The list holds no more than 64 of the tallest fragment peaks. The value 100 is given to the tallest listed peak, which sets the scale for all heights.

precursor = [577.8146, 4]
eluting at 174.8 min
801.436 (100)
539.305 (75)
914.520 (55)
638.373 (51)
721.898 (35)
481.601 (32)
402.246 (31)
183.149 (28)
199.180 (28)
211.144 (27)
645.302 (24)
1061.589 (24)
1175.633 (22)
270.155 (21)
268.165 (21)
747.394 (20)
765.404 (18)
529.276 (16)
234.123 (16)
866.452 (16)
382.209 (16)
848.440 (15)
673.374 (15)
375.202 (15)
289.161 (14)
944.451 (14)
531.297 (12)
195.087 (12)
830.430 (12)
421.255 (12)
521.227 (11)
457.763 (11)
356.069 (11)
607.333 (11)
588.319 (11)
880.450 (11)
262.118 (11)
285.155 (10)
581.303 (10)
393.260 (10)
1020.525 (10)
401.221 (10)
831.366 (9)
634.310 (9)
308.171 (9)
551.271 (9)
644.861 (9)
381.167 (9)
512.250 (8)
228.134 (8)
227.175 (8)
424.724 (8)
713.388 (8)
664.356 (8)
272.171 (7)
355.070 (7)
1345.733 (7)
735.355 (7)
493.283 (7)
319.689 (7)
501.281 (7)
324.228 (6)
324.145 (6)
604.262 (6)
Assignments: y2 +NR at 289.161; y3 +L at 402.246; y4 +H at 539.305; y4 2+ at 270.155; y5 +V at 638.373; y5 2+ at 319.689; y6 +Y at 801.436; y6 2+ at 401.221; y7 +L at 914.520; y7 2+ at 457.763; y8 +F at 1061.589; y8 2+ at 531.297; y9 +N at 1175.633; y9 2+ at 588.319; y10 2+ +L at 644.861; y11 +G at 1345.733; y11 2+ at 673.374; y12 2+ +P at 721.898; y12 3+ at 481.601; b2 +LL at 227.175; b4 +GH at 421.255; b5 +W at 607.333; b6 +G at 664.356; b7 +T at 765.404; b8 +T at 866.452; b10 +PG at 1020.525; y12-NH3 2+ at 713.388; b7-H2O at 747.394; b8-H2O at 848.440; b8-H2O 2+ at 424.724; a2 at 199.180; a4 at 393.260; int. GH at 195.087; int. LN at 228.134; int. NF-CO at 234.123; int. NF at 262.118; int. PGL at 268.165; int. GLN at 285.155; int. LGH at 308.171; int. HW at 324.145; int. LNF at 375.202; int. GHW at 381.167; int. PGLN at 382.209; int. PGLNF at 529.276
Putative peptide: LLGHWGTTPGLNFLYVHLNR (prob. 99%)
PTMs: none; Share of listed intensity explained: 79%; Cleavages seen: 16 of 19; Source protein: Probable phosphoketolase (CT1524, Q8KCA0); Protein's organism: Chlorobaculum tepidum; Measured neutral mass: 2307.229 Da; Order not fixed by the main ion series: G3-H4, N19-R20

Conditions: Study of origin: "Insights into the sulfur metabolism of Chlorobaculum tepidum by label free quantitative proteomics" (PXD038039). Derived from Chlorobaculum tepidum TLS. The sample: material: whole cell lysate; time: 20 hours post incubation. Cleaved with trypsin. Which fragmentation method? HCD.